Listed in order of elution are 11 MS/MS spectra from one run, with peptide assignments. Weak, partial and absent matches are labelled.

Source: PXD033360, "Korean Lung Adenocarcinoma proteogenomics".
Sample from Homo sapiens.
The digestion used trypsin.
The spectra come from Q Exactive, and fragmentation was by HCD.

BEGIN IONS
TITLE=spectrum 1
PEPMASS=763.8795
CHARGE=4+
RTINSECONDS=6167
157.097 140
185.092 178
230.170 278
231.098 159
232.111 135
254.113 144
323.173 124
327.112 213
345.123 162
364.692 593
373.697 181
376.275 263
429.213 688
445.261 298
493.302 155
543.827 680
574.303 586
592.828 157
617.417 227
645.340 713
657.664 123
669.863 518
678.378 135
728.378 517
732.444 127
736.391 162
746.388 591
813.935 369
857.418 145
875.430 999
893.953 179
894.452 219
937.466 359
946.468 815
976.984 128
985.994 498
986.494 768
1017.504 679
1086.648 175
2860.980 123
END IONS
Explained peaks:
376.28	y1
617.42	y4
732.44	y5
493.30	y7²⁺
1086.65	y8
543.83	y8²⁺
445.26	b2
574.30	b3
645.34	b4
746.39	b5
875.43	b6
946.47	b7
1017.50	b8
592.83	y9-NH3²⁺
728.38	b5-H2O
857.42	b6-H2O
157.10	internal-VG
185.09	internal-PS
231.10	internal-TE
327.11	internal-PSC[Carbamidomethyl]-H2O
345.12	internal-PSC[Carbamidomethyl]
230.17	whole tag
Proposed sequence: [TMT6plex]-SQEATEAAPSC[Carbamidomethyl]VGDM[Oxidation]ADTPRDAGLK[TMT6plex] picked at isotope +1 (more likely than not, 75%); else [TMT6plex]-SQEATEAAP[Oxidation]SC[Carbamidomethyl]VGDMADTPRDAGLK[TMT6plex] picked at isotope +1 (less likely, 10%)
Source protein: Septin-9 (SEPTIN9, Q9UHD8)
Organism: Homo sapiens

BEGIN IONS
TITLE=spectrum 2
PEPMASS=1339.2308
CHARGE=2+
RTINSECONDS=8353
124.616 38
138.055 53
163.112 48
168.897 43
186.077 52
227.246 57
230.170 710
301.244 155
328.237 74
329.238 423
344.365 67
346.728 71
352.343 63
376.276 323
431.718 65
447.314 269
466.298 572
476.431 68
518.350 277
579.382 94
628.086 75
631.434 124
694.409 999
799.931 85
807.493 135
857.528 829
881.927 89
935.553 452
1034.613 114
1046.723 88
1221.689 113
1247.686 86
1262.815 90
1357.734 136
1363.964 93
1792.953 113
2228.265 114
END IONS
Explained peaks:
376.28	y1
447.31	y2
518.35	y3
631.43	y4
857.53	y6
329.24	b1
466.30	b2
579.38	b3
694.41	b4
807.49	b5
935.55	b6
1034.61	b7
1357.73	b10
301.24	a1
230.17	whole tag
Proposed sequence: [TMT6plex]-VHLDIQVGEHANNYPEIAAK[TMT6plex] picked at isotope +1 (almost certain, 99%)
Mods: a TMT 6/10/11-plex tag on the N-terminus and a TMT 6/10/11-plex tag on K20
Theoretical neutral mass: 2675.4437 Da
Source protein: Transmembrane emp24 domain-containing protein 4 (TMED4, Q7Z7H5)
Organism: Homo sapiens

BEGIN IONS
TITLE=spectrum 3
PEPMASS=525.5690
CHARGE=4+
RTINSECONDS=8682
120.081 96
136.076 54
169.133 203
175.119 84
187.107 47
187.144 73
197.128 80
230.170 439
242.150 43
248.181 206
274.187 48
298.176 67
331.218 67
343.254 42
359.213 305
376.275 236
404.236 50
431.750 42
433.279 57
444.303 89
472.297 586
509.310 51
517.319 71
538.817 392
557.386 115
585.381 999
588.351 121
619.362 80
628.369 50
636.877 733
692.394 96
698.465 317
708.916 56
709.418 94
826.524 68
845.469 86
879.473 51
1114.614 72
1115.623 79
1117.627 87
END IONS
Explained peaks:
376.28	y1
619.36	y3
431.75	y5²⁺
538.82	y7²⁺
588.35	y8²⁺
636.88	y9²⁺
359.21	b1
472.30	b2
585.38	b3
698.47	b4
826.52	b5
845.47	y5-NH3
628.37	y9-NH3²⁺
692.39	y10-NH3²⁺
331.22	a1
444.30	a2
557.39	a3
169.13	internal-PV-CO
197.13	internal-PV
242.15	internal-LQ
298.18	internal-PVT
230.17	whole tag
Proposed sequence: [TMT6plex]-ELLLQPVTISRNEK[TMT6plex] picked at isotope +1 (highly likely, 90%)
Mods: a TMT 6/10/11-plex tag on the N-terminus and a TMT 6/10/11-plex tag on K14
Theoretical neutral mass: 2097.2563 Da
Source protein: Actin-related protein 2/3 complex subunit 4 (ARPC4, P59998)
Organism: Homo sapiens

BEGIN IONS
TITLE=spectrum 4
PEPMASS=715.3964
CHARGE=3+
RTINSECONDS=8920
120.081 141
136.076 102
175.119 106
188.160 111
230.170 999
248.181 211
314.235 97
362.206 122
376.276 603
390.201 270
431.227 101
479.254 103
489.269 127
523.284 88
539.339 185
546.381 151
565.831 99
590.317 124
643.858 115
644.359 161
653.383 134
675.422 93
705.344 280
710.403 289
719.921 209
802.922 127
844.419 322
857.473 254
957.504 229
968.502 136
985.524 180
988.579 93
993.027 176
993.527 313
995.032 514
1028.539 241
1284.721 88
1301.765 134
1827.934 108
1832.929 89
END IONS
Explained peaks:
376.28	y1
539.34	y2
653.38	y3
710.40	y4
857.47	y5
985.52	y6
719.92	y10²⁺
390.20	b1
489.27	b2
590.32	b3
705.34	b4
431.23	b5²⁺
523.28	b7²⁺
643.86	b9²⁺
802.92	b12²⁺
968.50	y6-NH3
844.42	b5-NH3
957.50	b6-NH3
479.25	b6-NH3²⁺
1028.54	b7-NH3
362.21	a1
120.08	Imm-F
136.08	Imm-Y
230.17	whole tag
644.36	b9²⁺+i
Proposed sequence: [TMT6plex]-C[Carbamidomethyl]VTDRLAIQFGNYK[TMT6plex] picked at isotope +1 (almost certain, 99%)
Mods: a TMT 6/10/11-plex tag on the N-terminus, carbamidomethylation on C1 and a TMT 6/10/11-plex tag on K14
Theoretical neutral mass: 2142.1661 Da
Source protein: Biglycan (BGN, P21810)
Organism: Homo sapiens

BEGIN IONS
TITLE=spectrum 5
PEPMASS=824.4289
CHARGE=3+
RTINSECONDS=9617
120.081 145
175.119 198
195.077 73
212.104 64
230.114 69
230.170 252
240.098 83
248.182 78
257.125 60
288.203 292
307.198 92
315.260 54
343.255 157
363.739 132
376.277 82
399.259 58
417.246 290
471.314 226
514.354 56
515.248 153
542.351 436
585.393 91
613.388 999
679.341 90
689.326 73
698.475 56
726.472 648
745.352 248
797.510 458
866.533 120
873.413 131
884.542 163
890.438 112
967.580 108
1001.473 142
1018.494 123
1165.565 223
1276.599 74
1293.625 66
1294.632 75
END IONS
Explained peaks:
175.12	y1
288.20	y2
417.25	y3
679.34	y5
343.26	b1
471.31	b2
542.35	b3
613.39	b4
726.47	b5
797.51	b6
884.54	b7
515.25	y4-NH3
890.44	y7-CH4SO
1018.49	y8-CH4SO
1165.57	y9-CH4SO
1293.63	y10-CH4SO
866.53	b7-H2O
967.58	b8-H2O
315.26	a1
514.35	a3
585.39	a4
698.48	a5
212.10	internal-TQ-H2O
230.11	internal-TQ
257.13	internal-QQ
120.08	Imm-F
230.17	whole tag
1294.63	y10-CH4SO+i
Proposed sequence: [TMT6plex]-LQAALASTQQFQQM[Oxidation]FDELR picked at isotope +1 (almost certain, 98%)
Mods: a TMT 6/10/11-plex tag on the N-terminus and oxidation on M14
Theoretical neutral mass: 2469.2525 Da
Source protein: Microtubule-actin cross-linking factor 1, isoforms 1/2/3/4/5 (MACF1, Q9UPN3)
Organism: Homo sapiens

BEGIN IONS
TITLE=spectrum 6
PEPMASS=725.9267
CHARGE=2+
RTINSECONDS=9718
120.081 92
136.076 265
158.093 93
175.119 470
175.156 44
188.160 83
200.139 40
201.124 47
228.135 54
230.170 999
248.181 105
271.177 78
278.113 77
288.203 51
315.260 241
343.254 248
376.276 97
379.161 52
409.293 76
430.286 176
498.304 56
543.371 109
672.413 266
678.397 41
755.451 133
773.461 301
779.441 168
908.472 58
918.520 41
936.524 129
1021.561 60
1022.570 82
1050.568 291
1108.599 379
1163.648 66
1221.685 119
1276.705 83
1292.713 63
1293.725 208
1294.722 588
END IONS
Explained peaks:
175.12	y1
288.20	y2
678.40	y5
779.44	y6
1021.56	y8
1108.60	y9
343.25	b1
430.29	b2
543.37	b3
672.41	b4
773.46	b5
936.52	b6
1050.57	b7
1163.65	b8
158.09	y1-NH3
271.18	y2-NH3
498.30	y4-NH3
755.45	b5-H2O
918.52	b6-H2O
315.26	a1
1022.57	a7
200.14	internal-NL-CO
201.12	internal-SL
228.14	internal-NL
278.11	internal-YN
379.16	internal-TYN
136.08	Imm-Y
230.17	whole tag
Proposed sequence: [TMT6plex]-ISLETYNLLR (almost certain, 99%)
Mods: a TMT 6/10/11-plex tag on the N-terminus
Theoretical neutral mass: 1449.8394 Da
Source protein: Plectin (PLEC, Q15149)
Organism: Homo sapiens

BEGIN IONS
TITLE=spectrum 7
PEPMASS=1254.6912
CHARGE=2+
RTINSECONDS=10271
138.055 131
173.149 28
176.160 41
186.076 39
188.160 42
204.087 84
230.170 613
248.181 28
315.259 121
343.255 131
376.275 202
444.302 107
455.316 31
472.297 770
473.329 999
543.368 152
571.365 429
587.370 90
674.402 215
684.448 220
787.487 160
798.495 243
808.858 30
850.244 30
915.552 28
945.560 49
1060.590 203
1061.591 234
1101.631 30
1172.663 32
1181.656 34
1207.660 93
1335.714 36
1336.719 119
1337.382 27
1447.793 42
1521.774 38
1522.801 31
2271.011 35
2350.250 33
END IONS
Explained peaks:
376.28	y1
473.33	y2
587.37	y3
674.40	y4
787.49	y5
915.55	y6
343.26	b1
472.30	b2
571.37	b3
684.45	b4
798.50	b5
945.56	b6
1060.59	b7
1207.66	b8
1335.71	b9
1521.77	b11
455.32	y2-H2O
315.26	a1
444.30	a2
543.37	a3
230.17	whole tag
1061.59	b7+i
1336.72	b9+i
Proposed sequence: [TMT6plex]-LEVLNFDFQAN[Deamidated]AQLSNPK[TMT6plex] picked at isotope +1 (more likely than not, 75%); else [TMT6plex]-LEVLNFDFQANAQLSNPK[TMT6plex] picked at isotope +2 (less likely, 10%)
Source protein: Apolipoprotein B-100 (APOB, P04114)
Organism: Homo sapiens

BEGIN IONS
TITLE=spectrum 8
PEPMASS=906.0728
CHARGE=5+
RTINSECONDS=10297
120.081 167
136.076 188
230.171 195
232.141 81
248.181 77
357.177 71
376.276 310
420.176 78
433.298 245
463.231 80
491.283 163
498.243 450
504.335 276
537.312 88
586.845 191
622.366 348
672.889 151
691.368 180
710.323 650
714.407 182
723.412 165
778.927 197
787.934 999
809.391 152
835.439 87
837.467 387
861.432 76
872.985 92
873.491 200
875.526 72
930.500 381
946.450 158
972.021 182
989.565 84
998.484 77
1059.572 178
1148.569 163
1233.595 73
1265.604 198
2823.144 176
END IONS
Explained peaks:
232.14	y2
498.24	y4
710.32	y6
809.39	y7
946.45	y8
1265.60	y11
537.31	b5²⁺
586.85	b6²⁺
622.37	b7²⁺
672.89	b8²⁺
723.41	b9²⁺
787.93	b10²⁺
837.47	b11²⁺
872.99	b12²⁺
930.50	b13²⁺
714.41	b9-H2O²⁺
778.93	b10-H2O²⁺
972.02	b14-H2O²⁺
357.18	internal-VQE
120.08	Imm-F
136.08	Imm-Y
230.17	whole tag
873.49	b12²⁺+i
Proposed sequence: [TMT6plex]-WK[TMT6plex]GENVATTEVADTVGLVDFVQEVNVYGVHVPDHEGR picked at isotope +2 (highly likely, 85%); else none of these (less likely, 15%)
Mods: a TMT 6/10/11-plex tag on the N-terminus and a TMT 6/10/11-plex tag on K2
Theoretical neutral mass: 4523.3127 Da
Source protein: Long-chain fatty acid transport protein 2 (SLC27A2, O14975)
Organism: Homo sapiens

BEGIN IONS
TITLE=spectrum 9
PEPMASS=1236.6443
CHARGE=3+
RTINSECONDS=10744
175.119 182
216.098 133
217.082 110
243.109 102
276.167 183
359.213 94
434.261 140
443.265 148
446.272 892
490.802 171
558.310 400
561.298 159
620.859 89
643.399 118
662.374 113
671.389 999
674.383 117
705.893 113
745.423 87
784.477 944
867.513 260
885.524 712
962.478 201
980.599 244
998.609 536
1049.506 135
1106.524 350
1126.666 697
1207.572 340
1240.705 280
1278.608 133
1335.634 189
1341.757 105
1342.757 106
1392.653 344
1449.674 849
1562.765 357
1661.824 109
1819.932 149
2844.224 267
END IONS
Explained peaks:
175.12	y1
276.17	y2
446.27	y4
561.30	y5
674.38	y6
745.42	y7
962.48	y9
1049.51	y10
1106.52	y11
1207.57	y12
1278.61	y13
1335.63	y14
1392.65	y15
1449.67	y16
1562.77	y17
1661.82	y18
359.21	b1
558.31	b3
671.39	b4
784.48	b5
885.52	b6
998.61	b7
1126.67	b8
1240.71	b9
1341.76	b10
1819.93	b14
867.51	b6-H2O
980.60	b7-H2O
643.40	a4
216.10	internal-NT
217.08	internal-SE
243.11	internal-QN
1342.76	b10+i
Proposed sequence: [TMT6plex]-EAQLLTLQNTSEFDILVIGGGATGSGC[Carbamidomethyl]ALDAVTR picked at isotope +1 (almost certain, 99%)
Mods: a TMT 6/10/11-plex tag on the N-terminus and carbamidomethylation on C27
Theoretical neutral mass: 3705.9086 Da
Source protein: Glycerol-3-phosphate dehydrogenase, mitochondrial (GPD2, P43304)
Organism: Homo sapiens

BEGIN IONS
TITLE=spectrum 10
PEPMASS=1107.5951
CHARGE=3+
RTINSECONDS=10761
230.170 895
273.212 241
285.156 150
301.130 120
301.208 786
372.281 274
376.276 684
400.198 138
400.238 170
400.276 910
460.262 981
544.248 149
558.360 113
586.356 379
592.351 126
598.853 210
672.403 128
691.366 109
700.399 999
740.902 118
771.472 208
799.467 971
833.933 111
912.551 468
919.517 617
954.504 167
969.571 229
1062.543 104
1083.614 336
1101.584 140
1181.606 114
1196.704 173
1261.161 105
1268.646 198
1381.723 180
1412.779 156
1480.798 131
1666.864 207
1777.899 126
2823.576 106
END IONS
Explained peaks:
376.28	y1
592.35	y3
919.52	y6
460.26	y6²⁺
1181.61	y8
1268.65	y9
1381.72	y10
691.37	y10²⁺
1480.80	y11
740.90	y11²⁺
1666.86	y13
833.93	y13²⁺
954.50	y15²⁺
1062.54	y17²⁺
1261.16	y21²⁺
301.21	b1
400.28	b2
586.36	b3
700.40	b4
799.47	b5
912.55	b6
969.57	b7
1083.61	b8
1196.70	b9
1412.78	b11
1777.90	y14-NH3
273.21	a1
372.28	a2
558.36	a3
672.40	a4
771.47	a5
1101.58	p-NH3³⁺
285.16	internal-LGN
301.13	internal-WN
400.20	internal-VWN
230.17	whole tag
Proposed sequence: [TMT6plex]-AVWNVLGNLSEIQGEVLSFDGNRTDK[TMT6plex] picked at isotope +1 (almost certain, 99%)
Mods: a TMT 6/10/11-plex tag on the N-terminus and a TMT 6/10/11-plex tag on K26
Theoretical neutral mass: 3318.7614 Da
Source protein: BAG family molecular chaperone regulator 5 (BAG5, Q9UL15)
Organism: Homo sapiens

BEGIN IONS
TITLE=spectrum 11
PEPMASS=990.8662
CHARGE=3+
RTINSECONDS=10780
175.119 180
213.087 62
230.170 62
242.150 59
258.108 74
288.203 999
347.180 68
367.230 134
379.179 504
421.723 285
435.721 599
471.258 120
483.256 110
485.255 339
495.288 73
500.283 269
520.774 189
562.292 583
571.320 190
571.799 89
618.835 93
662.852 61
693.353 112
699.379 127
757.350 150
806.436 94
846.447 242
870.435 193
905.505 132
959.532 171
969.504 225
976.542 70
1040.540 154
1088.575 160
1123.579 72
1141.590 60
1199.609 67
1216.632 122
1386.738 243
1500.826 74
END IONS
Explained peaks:
175.12	y1
288.20	y2
500.28	y4
571.32	y5
699.38	y6
846.45	y7
959.53	y8
1088.58	y9
1216.63	y10
1386.74	y12
367.23	b1
495.29	b2
757.35	b4
379.18	b4²⁺
870.44	b5
435.72	b5²⁺
969.50	b6
485.26	b6²⁺
1040.54	b7
520.77	b7²⁺
1141.59	b8
483.26	y4-NH3
1199.61	y10-NH3
905.51	y16-H2O²⁺
693.35	b4-CH4SO
806.44	b5-CH4SO
976.54	b7-CH4SO
1123.58	b8-H2O
562.29	b8-H2O²⁺
618.84	b9-H2O²⁺
213.09	internal-PD
242.15	internal-QL
258.11	internal-QE
230.17	whole tag
Proposed sequence: [TMT6plex]-HQM[Oxidation]DLVATLSQLGLQELFQAPDLR picked at isotope +2 (almost certain, 99%)
Mods: a TMT 6/10/11-plex tag on the N-terminus and oxidation on M3
Theoretical neutral mass: 2967.5691 Da
Source protein: Alpha-2-antiplasmin (SERPINF2, P08697)
Organism: Homo sapiens